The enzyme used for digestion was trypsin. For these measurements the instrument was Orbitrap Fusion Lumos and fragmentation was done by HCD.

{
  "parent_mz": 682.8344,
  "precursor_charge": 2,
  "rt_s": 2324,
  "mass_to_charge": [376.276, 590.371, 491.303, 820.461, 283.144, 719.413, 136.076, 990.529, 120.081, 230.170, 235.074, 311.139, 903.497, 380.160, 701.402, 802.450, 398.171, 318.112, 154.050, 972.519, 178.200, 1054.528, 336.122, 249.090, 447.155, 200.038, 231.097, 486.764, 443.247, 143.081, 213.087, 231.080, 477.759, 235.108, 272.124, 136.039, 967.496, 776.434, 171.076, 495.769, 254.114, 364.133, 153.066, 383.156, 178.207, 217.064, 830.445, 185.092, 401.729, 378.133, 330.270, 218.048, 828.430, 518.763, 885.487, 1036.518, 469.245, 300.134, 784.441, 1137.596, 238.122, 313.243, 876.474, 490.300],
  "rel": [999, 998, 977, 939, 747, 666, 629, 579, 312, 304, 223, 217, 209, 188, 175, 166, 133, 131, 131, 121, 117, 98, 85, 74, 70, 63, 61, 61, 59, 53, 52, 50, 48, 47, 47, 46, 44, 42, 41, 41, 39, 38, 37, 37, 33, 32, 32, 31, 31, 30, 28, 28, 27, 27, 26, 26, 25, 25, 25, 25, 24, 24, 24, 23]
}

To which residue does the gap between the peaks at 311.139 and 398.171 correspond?
The peaks are 87.032 apart, matching serine (S) with residue mass 87.032.

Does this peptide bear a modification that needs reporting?
Yes, the peptide bears oxidation on M4 and a TMT 6/10/11-plex tag on K9.

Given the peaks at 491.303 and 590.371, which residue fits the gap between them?
A difference of 99.068 is observed; it matches valine (V), residue mass 99.068.

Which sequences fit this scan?
YFSM(ox)TEVDK(tmt)
Certainty: 0.99
Not ruled out: none close

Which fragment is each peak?
376.276 -> y1 +K(tmt) | 491.303 -> y2 +D | 590.371 -> y3 +V | 719.413 -> y4 +E | 820.461 -> y5 +T | 967.496 -> y6 +M(ox) | 1054.528 -> y7 +S | 311.139 -> b2 +YF | 398.171 -> b3 +S | 701.402 -> y4-H2O | 802.450 -> y5-H2O | 401.729 -> y5-H2O²⁺ | 903.497 -> y6-CH4SO | 990.529 -> y7-CH4SO | 1036.518 -> y7-H2O | 518.763 -> y7-H2O²⁺ | 1137.596 -> y8-CH4SO | 380.160 -> b3-H2O | 283.144 -> a2 | 213.087 -> internal-TE-H2O | 217.064 -> internal-SM(ox)-H2O | 231.080 -> internal-M(ox)T-H2O | 231.097 -> internal-TE | 235.074 -> internal-SM(ox) | 235.108 -> internal-FS | 249.090 -> internal-M(ox)T | 318.112 -> internal-SM(ox)T-H2O | 336.122 -> internal-SM(ox)T | 378.133 -> internal-M(ox)TE | 120.081 -> imm F | 136.076 -> imm Y | 230.170 -> tag ion

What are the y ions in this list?
y1, y2, y3, y4, y5, y6 and y7.

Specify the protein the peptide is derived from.
Arginase-1 (Arg1, Q61176), residues 197 to 205.